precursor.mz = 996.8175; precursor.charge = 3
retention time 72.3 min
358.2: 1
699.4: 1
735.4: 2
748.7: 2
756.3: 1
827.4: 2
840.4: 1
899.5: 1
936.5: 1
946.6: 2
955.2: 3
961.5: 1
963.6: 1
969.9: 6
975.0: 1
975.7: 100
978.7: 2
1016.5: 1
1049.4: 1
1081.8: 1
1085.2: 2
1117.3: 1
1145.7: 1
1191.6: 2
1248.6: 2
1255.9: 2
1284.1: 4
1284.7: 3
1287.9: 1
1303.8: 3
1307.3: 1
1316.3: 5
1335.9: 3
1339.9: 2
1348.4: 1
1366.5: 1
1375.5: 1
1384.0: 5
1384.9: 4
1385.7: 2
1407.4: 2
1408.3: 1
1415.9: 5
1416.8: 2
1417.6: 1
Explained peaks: 1316.3 = y29 2+, 1335.9 = b27 2+
Top candidate: [+229.1629]-QGPSGSSGERGPP[+15.9949]GPM[+15.9949]GPPGLAGPPGESGR (very weak, 20%); [+229.1629]-QGPSGSSGERGPP[+15.9949]GP[+15.9949]MGPPGLAGPPGESGR (very weak, 10%); anything else (moderate, 70%)
The peaks do not settle the modification site.

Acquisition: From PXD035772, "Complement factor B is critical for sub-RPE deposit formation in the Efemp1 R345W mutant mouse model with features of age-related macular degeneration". The biological source of the sample is Mus musculus. The study tests whether alternative complement pathway factor B (Cfb) is needed for sub-RPE deposit formation in Efemp1 R345W knock-in mice, a model with features of age-related macular degeneration. Eye proteomes from aged mice of different genotypes were compared by TMT11 multiplexed quantitative proteomics. All runs are fractions of one pooled labelled sample. Enzymatic digestion was performed using trypsin. Instrument: Orbitrap Fusion Lumos; fragmentation: CID. Fragments were measured at unit resolution, so match them within 0.5 m/z.